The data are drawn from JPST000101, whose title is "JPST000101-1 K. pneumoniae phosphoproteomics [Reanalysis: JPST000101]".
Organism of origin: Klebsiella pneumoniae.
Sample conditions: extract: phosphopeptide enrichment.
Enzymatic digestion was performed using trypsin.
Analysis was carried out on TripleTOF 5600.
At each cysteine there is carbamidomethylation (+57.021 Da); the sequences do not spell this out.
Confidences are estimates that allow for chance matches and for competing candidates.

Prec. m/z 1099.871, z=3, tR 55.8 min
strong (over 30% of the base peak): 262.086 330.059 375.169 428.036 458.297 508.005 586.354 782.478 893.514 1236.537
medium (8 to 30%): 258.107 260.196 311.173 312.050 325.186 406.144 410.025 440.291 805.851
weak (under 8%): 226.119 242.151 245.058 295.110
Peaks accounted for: nothing assigned
Proposed peptide: no reliable match